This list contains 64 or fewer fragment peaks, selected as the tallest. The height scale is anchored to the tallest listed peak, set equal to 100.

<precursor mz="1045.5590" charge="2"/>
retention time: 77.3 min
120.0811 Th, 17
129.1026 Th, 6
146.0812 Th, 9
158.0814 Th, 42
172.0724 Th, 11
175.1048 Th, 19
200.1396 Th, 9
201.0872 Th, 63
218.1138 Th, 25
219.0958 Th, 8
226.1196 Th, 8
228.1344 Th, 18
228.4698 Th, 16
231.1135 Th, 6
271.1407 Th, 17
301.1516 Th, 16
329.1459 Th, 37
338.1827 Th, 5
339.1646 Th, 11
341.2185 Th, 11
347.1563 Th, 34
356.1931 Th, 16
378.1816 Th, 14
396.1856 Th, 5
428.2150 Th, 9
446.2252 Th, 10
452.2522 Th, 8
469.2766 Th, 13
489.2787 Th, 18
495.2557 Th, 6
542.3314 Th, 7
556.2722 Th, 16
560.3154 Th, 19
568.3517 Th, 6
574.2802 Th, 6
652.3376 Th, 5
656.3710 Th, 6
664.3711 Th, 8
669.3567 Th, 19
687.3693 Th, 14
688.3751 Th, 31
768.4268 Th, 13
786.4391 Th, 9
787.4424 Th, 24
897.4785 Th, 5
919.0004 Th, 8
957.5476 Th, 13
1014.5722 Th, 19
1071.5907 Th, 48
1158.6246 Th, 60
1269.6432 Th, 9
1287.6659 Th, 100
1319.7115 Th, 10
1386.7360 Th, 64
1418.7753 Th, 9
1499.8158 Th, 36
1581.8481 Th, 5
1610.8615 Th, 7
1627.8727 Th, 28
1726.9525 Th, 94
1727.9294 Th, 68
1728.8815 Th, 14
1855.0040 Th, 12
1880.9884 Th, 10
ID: FTFLYVGDQLHLNPQVAK - high
Chemical formula: C99H148N24O26
Precursor mass error: +1.8 ppm
Cleavages seen: 6 of 17
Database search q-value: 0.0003
Protein: Histone-lysine N-methyltransferase NSD2 (NSD2, O96028)
Protein positions: 344-361
Observed mass: 2089.103 Da
Assignments: y5 = 542.3314 | y6 = 656.3710 | y12 = 1319.7115 | y13 = 1418.7753 | y14 = 1581.8481 | b3 = 396.1856 | y1-H2O = 129.1026 | y2-H2O = 200.1396 | b2-H2O = 231.1135 | b3-H2O = 378.1816 | b11-H2O++ = 652.3376 | imm(F) = 120.0811

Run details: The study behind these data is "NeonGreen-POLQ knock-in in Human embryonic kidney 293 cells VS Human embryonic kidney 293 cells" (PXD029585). The sample originates from Homo sapiens. Recorded for this sample: strain: HEK-293T; material: nuclear extract; extract: mNeonGreen-Trap immunoprecipitation. Proteolytic enzyme: trypsin. Tandem mass spectra were obtained on Orbitrap Exploris 480 by means of HCD fragmentation.